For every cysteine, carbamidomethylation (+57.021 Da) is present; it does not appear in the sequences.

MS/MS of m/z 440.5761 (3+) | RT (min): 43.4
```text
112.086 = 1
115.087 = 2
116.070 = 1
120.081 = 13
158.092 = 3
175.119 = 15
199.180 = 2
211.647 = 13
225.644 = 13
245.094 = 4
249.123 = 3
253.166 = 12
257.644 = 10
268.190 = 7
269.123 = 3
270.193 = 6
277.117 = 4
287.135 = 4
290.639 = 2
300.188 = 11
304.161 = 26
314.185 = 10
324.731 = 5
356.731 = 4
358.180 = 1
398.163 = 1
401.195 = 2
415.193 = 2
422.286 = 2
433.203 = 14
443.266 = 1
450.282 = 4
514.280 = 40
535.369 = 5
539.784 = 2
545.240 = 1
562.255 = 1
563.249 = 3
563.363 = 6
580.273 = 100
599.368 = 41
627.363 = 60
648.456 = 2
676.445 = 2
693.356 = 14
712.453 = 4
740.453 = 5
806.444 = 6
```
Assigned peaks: 112.086 -> immonium R-NH3 | 120.081 -> immonium F | 158.092 -> y1-NH3 | 175.119 -> y1 | 245.094 -> internal PM[+15.9949] | 249.123 -> internal FE-CO | 253.166 -> b2-NH3 | 257.644 -> b4^2+ | 270.193 -> b2 | 277.117 -> internal FE | 287.135 -> y2-NH3 | 290.639 -> y4^2+ | 304.161 -> y2 | 314.185 -> b5^2+ | 358.180 -> internal PM[+15.9949]L | 401.195 -> internal RPM[+15.9949] | 415.193 -> y3-H2O | 433.203 -> y3 | 450.282 -> b4-CH4SO | 514.280 -> b4 | 562.255 -> y4-H2O | 563.249 -> y4-NH3 | 563.363 -> b5-CH4SO | 580.273 -> y4 | 599.368 -> a5 | 627.363 -> b5 | 693.356 -> y5 | 712.453 -> a6 | 740.453 -> b6 | 806.444 -> y6
Top hit: LRPM[+15.9949]LIFEER - firm, 99%
Modifications: oxidation on M4
Elemental formula: C59H98N16O16S
Error: -0.2 ppm
Matched intensity: 84%
Source protein: 4-aminobutyrate aminotransferase (SMACR_01953, A0A8S8ZN27)
Species: Sordaria macrospora

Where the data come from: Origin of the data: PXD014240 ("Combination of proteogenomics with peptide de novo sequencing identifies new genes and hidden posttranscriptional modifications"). Taxon: Sordaria macrospora. Proteins were subjected to digestion with trypsin.